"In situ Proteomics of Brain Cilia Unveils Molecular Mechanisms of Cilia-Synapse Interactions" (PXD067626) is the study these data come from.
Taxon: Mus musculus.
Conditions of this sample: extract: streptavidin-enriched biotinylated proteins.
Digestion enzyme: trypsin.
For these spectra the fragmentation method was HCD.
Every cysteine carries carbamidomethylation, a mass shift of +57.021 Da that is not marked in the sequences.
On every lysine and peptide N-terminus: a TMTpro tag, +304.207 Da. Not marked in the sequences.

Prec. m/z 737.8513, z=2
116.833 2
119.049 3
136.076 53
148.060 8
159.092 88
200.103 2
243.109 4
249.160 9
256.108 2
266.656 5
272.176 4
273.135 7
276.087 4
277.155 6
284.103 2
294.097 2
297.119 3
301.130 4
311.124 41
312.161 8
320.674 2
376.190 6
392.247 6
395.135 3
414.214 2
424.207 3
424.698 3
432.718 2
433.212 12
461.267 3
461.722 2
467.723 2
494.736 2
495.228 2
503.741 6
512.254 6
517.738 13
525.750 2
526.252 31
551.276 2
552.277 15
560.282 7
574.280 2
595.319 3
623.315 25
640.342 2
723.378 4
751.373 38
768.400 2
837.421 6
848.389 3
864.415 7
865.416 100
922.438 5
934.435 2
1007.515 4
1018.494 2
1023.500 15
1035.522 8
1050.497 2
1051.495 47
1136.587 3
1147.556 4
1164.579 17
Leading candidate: SCAQNWIYE
Estimated confidence: near certain
Alternatives: none
Formula: C59[13C]7H96N14[15N]2O20S
Monoisotopic mass: 1473.6883 Da
Matched intensity: 74%
Cleavages seen: 8 of 8
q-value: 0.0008
Source protein: Nucleoside diphosphate kinase A (Nme1, P15532)
Residues: 144-152
Protein's organism: Mus musculus
Order taken from the database: none
Annotated peaks:
865.416,b5
159.092,imm. W
136.076,imm. Y
1051.495,b6
311.124,y2
751.373,b4
623.315,b3
1164.579,b7
552.277,b2
1023.500,a6
249.160,int IY-CO
148.060,y1
273.135,int NW-CO
277.155,int IY
837.421,a5
392.247,b1
301.130,int NW
243.109,int QN
1147.556,b7-NH3
723.378,a4
595.319,a3
848.389,b5-NH3
1136.587,a7
424.207,y3
200.103,int AQ
414.214,int NWI